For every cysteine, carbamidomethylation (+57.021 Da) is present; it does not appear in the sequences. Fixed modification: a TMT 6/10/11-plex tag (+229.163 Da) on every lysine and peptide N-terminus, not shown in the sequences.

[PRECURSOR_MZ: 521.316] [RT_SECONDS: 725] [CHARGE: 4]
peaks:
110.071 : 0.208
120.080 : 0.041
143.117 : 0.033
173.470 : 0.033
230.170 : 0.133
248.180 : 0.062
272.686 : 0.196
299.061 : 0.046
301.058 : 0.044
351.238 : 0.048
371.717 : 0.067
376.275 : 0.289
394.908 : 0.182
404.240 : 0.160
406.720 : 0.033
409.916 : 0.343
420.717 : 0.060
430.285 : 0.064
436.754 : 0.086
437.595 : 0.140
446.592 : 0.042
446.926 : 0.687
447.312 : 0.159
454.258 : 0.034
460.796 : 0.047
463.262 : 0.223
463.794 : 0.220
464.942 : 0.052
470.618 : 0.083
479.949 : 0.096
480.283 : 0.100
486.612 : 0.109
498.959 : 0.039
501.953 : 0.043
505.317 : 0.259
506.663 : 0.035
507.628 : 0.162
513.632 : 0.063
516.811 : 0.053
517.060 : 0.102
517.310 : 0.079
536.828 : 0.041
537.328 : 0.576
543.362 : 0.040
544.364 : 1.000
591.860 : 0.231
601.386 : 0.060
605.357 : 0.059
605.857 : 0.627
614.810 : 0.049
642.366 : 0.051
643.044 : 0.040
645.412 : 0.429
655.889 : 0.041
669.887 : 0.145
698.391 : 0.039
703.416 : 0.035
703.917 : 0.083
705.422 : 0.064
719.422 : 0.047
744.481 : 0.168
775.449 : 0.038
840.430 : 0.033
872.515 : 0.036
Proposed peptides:
  GGKPQFHQVTPAK - 99%
Modifications: only the fixed ones | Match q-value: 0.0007 | Source protein: Amidophosphoribosyltransferase (CTHT_0062440, G0SE51) | Organism: Chaetomium thermophilum | Measured neutral mass: 2081.235 Da
Matched peaks:
| m/z | ion |
|---|---|
| 110.071 | imm(H) |
| 120.080 | imm(F) |
| 230.170 | intact tag |
| 272.686 | y3(2+) |
| 351.238 | b3(2+) |
| 376.275 | y1 |
| 404.240 | b7(3+) |
| 430.285 | y2-NH3 |
| 446.926 | b8(3+) |
| 447.312 | y2 |
| 463.794 | b5(2+) |
| 479.949 | b9(3+) |
| 480.283 | b9(3+) M+1 |
| 513.632 | b10(3+) |
| 516.811 | parent-H2O(4+) |
| 517.060 | parent-NH3(4+) |
| 517.310 | parent-NH3(4+) M+1 |
| 537.328 | b6(2+) |
| 544.364 | y3 |
| 605.857 | b7(2+) |
| 645.412 | y4 |
| 669.887 | b8(2+) |
| 719.422 | b9(2+) |
| 744.481 | y5 |

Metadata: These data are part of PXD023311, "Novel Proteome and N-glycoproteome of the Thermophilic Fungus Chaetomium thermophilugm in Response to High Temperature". This sample is of Thermochaetoides thermophila origin. The sample: strain: CGMCC 3.17990; material: mycelium; medium: CCM medium; time: 3 days growth; temperature: 30, 50 and 55 °C mixed in one TMT set; fraction: 9. The protease used was trypsin. These are HCD spectra acquired on Q Exactive Plus.